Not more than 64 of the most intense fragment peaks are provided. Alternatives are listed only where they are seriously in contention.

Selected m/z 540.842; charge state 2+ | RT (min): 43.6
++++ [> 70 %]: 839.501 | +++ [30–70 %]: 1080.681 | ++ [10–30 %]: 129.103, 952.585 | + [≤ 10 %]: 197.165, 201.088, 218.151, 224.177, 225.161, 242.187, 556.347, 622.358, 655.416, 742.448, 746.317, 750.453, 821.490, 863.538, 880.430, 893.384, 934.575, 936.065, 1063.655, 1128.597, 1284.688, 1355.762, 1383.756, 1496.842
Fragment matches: 218.15 y2 +AK; 556.35 y5 +PQI; 655.42 y6 +V; 742.45 y7 +S; 839.50 y8 +P; 952.59 y9 +L; 242.19 b2 +KL; 750.45 b7; 863.54 b8 +I; 934.58 b9 +A; 129.10 y1-H2O; 821.49 y8-H2O; 224.18 b2-H2O; 225.16 b2-NH3; 1080.68 precursor; 622.36 int(PSVPQI)
Top candidate: KLPSVPQIAK (very strong)
PTMs: none; Elemental formula: C50H89N13O13; Intensity explained: 90%; Bonds covered: 8 of 9; Species: Homo sapiens; Residues whose order the peaks leave open: P6-Q7

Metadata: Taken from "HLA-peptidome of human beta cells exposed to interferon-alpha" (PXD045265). The biological source of the sample is Homo sapiens. Conditions of this sample: strain: ECN90 beta-cell line; material: pancreatic beta cells; treatment: interferon-alpha; fraction: odd HPLC fractions pool. Protease: none. Data acquired on Q Exactive HF.